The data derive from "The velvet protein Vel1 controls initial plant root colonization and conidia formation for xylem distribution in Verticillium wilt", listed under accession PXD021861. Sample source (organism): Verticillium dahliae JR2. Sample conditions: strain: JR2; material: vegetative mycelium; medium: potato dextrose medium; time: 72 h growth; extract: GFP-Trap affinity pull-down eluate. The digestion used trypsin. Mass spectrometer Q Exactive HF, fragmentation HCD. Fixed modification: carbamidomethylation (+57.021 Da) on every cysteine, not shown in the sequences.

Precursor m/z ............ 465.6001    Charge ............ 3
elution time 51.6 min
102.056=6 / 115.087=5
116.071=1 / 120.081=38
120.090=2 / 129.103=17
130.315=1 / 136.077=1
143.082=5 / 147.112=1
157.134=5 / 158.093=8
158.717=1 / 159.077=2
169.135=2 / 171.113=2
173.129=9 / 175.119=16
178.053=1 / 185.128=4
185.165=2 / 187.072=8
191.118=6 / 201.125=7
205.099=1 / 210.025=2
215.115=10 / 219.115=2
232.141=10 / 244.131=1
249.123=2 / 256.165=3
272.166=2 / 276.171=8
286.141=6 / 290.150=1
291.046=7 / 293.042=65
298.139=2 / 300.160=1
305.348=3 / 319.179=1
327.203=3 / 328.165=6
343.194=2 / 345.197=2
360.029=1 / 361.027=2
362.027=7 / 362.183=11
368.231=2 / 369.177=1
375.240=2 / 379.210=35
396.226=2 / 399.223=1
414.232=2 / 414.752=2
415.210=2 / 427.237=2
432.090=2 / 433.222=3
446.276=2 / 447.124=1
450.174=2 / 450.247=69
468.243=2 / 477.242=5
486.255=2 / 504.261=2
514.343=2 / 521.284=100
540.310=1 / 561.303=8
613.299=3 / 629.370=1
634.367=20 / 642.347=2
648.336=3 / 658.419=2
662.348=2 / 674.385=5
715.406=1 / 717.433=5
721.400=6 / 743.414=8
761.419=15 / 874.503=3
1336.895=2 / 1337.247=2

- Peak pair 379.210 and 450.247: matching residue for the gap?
  Between the peaks lies a gap of 71.037, matching alanine (A), for which the residue mass is 71.037.

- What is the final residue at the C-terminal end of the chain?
  That is arginine (R).

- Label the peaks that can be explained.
  175.119: y1 +R, 232.141: y2 +G, 379.210: y3 +F, 450.247: y4 +A, 521.284: y5 +A, 634.367: y6 +L, 721.400: y7 +S, 276.171: b2 +FK, 375.240: b3 +V, 446.276: b4 +A, 561.303: b5 +D, 674.385: b6 +L, 761.419: b7 +S, 874.503: b8 +L, 158.093: y1-17, 215.115: y2-17, 362.183: y3-17, 433.222: y4-17, 504.261: y5-17, 743.414: b7-18, 115.087: int AA-28, 143.082: int AA, 157.134: int LA-28, 159.077: int AD-28, 171.113: int VA, 173.129: int LS-28, 185.128: int LA, 187.072: int AD, 191.118: int AF-28, 201.125: int LS, 205.099: int FG, 219.115: int AF, 256.165: int LAA, 286.141: int VAD, 290.150: int AAF, 399.223: int VADL, 414.232: int KVAD, 120.081: imm. F

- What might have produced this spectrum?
  FKVADLSLAAFGR
Match confidence: 99%
Could also be: none

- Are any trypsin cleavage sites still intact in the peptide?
  1, on the C-terminal side of K2.

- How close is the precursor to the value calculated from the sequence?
  The calculated m/z equals 465.5979; accordingly, the error equals +4.8 ppm.